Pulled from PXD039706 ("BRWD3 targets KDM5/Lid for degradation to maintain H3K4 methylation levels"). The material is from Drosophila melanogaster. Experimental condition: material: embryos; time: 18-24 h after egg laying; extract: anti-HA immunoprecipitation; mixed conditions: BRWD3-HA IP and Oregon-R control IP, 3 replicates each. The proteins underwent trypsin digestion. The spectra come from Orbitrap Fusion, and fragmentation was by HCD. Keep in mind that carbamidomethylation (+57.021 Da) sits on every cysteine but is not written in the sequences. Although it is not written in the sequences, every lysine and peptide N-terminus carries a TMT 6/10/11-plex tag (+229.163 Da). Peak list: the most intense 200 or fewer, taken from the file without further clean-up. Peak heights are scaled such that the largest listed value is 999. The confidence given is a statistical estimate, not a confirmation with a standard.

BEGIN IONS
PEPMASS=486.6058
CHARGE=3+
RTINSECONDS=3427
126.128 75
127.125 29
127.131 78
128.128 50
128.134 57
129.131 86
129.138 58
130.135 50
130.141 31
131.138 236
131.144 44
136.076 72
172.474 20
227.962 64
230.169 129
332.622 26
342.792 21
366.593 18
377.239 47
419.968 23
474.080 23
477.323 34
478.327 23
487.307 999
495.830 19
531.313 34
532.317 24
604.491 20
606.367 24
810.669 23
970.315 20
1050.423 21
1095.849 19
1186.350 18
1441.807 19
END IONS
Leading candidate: FPGYSAETK
Estimated probability: 0.99
Chemical formula: C62[13C]8H106N12[15N]2O19; Mass error: -0.8 ppm; Cleavages seen: 4 of 8; Organism: Drosophila melanogaster; Measured neutral mass: 1456.796 Da; Order not fixed by the main ion series: P2-G3, Y4-A6, T8-K9
Fragment assignments:
ion	m/z
reporter ion	126.128
reporter ion	127.125
reporter ion	127.131
reporter ion	128.128
reporter ion	128.134
reporter ion	129.131
reporter ion	129.138
reporter ion	130.135
reporter ion	130.141
reporter ion	131.138
reporter ion	131.144
imm. Y	136.076
cleaved tag	230.169
b1	377.239
y2	477.323
y2 13C	478.327
b3	531.313
b3 13C	532.317
y3	606.367